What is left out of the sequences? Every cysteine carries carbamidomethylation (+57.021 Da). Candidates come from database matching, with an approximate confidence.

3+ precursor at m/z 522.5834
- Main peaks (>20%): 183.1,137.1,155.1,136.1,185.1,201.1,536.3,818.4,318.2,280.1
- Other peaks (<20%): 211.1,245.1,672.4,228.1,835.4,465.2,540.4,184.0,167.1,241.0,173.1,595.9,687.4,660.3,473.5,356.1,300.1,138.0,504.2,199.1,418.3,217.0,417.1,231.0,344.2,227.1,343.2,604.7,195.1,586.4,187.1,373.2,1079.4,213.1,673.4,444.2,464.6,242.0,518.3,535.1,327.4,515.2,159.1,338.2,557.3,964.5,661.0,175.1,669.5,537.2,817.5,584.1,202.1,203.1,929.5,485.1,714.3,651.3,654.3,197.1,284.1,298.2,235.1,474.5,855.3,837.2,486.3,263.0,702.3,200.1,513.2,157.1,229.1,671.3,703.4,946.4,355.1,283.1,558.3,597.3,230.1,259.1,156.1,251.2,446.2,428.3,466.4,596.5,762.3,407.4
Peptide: EVEEDEYK[+8.0142]AFYK[+8.0142]
Conf.: 0.99
Modifications: a heavy SILAC label on K8 and a heavy SILAC label on K12 | Backbone bonds with an ion: 9 of 11
Interpreted peaks: 136.1 is immonium Y | 137.1 is y1-H2O | 155.1 is y1 | 201.1 is a2 | 211.1 is b2-H2O | 300.1 is y2-H2O | 318.2 is y2 | 418.3 is y6^2 | 465.2 is y3 | 466.4 is y3 13C | 518.3 is y4-H2O | 536.3 is y4 | 537.2 is y4 13C | 540.4 is y8^2 | 595.9 is y9-H2O^2 | 604.7 is y9^2 | 660.3 is y10-H2O^2 | 672.4 is y5 | 673.4 is y5 13C | 835.4 is y6 | 964.5 is y7 | 1079.4 is y8

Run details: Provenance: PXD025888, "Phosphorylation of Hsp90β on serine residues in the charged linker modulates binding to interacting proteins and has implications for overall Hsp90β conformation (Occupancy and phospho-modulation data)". Derived from Homo sapiens. Instrument used: Orbitrap Fusion. Low-resolution MS/MS; allow 0.5 m/z on fragment masses.